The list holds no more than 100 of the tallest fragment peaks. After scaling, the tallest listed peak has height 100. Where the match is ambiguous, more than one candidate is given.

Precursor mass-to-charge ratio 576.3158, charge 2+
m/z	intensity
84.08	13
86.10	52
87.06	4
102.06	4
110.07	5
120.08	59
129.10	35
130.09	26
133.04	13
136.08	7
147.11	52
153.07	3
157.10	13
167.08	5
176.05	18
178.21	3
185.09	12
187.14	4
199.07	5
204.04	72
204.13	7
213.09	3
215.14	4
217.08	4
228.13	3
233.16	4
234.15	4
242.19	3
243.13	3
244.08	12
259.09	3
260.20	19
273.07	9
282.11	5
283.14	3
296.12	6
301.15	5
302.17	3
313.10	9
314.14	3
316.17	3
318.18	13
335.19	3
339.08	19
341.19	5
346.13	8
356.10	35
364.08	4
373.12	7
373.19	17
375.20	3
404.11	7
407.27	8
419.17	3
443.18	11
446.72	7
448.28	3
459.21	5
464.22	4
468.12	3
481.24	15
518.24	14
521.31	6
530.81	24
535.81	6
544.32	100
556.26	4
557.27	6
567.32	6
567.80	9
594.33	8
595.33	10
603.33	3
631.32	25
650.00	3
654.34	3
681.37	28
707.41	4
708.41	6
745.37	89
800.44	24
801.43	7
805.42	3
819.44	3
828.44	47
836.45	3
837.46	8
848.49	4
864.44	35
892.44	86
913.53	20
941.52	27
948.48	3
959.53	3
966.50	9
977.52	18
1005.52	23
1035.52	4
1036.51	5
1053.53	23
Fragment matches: 147.11 y_1 +K, 260.20 y_2 +I, 407.27 y_3 +F, 521.31 y_4 +N, 848.49 y_7 +DVI, 419.17 b_3 +M(+15.99)RD, 518.24 b_4 +V, 631.32 b_5 +I, 316.17 b_5++, 745.37 b_6 +N, 373.19 b_6++, 892.44 b_7 +F, 446.72 b_7++, 1005.52 b_8 +I, 129.10 y_1-H2O, 130.09 y_1-NH3, 242.19 y_2-H2O, 567.32 b_5-CH4SO, 681.37 b_6-CH4SO, 828.44 b_7-CH4SO, 941.52 b_8-CH4SO, 603.33 a_5, 864.44 a_7, 977.52 a_8, 544.32 precursor-CH4SO++, 567.80 precursor-NH3++, 375.20 internal-INF, 84.08 imm K-NH3, 86.10 imm L/I, 87.06 imm N, 120.08 imm F
Assignment: M(+15.99)RDVINFIK (very strong)
Elemental formula: C51H86N14O14S

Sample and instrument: The sample under study is from Borreliella burgdorferi. Conditions of this sample: run type: fraction series; strain: B31-5A4; extract: total proteome, high pH reversed-phase fractionation; fraction: fraction 7.